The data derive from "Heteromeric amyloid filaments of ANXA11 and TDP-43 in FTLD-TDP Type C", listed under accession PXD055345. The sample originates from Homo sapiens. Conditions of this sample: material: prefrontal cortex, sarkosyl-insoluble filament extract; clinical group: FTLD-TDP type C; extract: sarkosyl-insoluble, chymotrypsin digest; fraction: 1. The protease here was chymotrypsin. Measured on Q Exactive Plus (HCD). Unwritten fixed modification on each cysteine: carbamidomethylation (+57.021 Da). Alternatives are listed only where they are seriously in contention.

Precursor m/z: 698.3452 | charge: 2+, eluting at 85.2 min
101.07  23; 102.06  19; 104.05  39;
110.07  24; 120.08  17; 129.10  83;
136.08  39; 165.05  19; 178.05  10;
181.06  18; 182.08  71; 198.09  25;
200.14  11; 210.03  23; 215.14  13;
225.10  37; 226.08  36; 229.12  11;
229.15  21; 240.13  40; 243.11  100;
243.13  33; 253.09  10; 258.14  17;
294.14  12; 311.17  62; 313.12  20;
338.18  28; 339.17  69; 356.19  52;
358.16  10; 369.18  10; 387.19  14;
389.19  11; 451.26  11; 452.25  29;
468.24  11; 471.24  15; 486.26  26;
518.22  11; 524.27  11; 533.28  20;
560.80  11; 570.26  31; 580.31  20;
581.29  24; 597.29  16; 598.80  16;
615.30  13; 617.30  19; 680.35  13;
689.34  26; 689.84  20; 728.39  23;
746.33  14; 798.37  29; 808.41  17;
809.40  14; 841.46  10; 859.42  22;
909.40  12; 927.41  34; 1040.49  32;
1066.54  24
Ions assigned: 243.11 [b2]; 182.08 [y1]; 339.17 [b3-17]; 356.19 [b3]; 240.13 [internal EK-18]; 136.08 [imm Y]; 104.05 [imm M]; 225.10 [b2-18]; 226.08 [b2-17]; 927.41 [y7]; 243.13 [internal LE]; 1040.49 [y8]; 570.26 [y4]; 798.37 [y6]; 452.25 [b4-17]; 338.18 [b3-18]; 486.26 [internal EVEK]; 689.34 [p-18^2]; 1066.54 [b9-17]; 581.29 [b5-17]; 101.07 [a1]; 580.31 [b5-18]; 313.12 [y2]; 689.84 [p-17^2]; 533.28 [b9-18^2]; 102.06 [imm E]; 808.41 [b7-18]; 258.14 [internal EK]; 598.80 [b10-18^2]; 471.24 [internal LEVE]; 387.19 [internal EKE]; 809.40 [b7-17]; 215.14 [internal LE-28]; 909.40 [y7-18]; 389.19 [internal KEM]; 229.12 [internal EV]; 518.22 [internal EKEM]; 451.26 [b4-18]; 369.18 [internal EKE-18]; 358.16 [internal EVE]
Best match: QNILEVEKEMY (prob. 99%)
Intensity explained: 69%
Source protein: Glycolipid transfer protein (GLTP, Q9NZD2)
Measured neutral mass: 1394.676 Da